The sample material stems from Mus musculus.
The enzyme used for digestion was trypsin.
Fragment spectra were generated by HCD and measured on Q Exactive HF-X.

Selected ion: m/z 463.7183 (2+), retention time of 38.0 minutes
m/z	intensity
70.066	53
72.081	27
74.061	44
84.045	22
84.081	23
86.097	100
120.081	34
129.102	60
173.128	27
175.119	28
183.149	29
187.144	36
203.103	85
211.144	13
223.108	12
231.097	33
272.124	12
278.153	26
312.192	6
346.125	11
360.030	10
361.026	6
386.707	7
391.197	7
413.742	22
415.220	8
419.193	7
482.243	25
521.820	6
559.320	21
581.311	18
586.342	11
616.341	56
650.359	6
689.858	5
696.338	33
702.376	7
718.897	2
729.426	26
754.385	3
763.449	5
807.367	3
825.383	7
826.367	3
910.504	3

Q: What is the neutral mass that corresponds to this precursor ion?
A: The m/z less the proton mass (1.00728), all multiplied by 2, is 925.422 Da.

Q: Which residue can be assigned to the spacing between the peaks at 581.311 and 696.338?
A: The spacing of 115.027 matches aspartate (D), whose residue mass is 115.027.

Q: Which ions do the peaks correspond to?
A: y2 +MK = 278.15; y4 +GF = 482.24; y5 +V = 581.31; y6 +D = 696.34; y7 +E = 825.38; b2 +TE = 231.10; b3 +D = 346.13; y1-H2O = 129.10; y7-H2O = 807.37; a1 = 74.06; a2 = 203.10; int. DVG = 272.12; int. DVGF = 419.19; immonium V = 72.08; immonium E-H2O = 84.05; immonium K-NH3 = 84.08; immonium F = 120.08

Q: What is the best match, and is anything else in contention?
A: TEDVGFMK
Confidence: very high

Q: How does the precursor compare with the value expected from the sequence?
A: Calculated m/z: 463.7180; error: +0.6 ppm.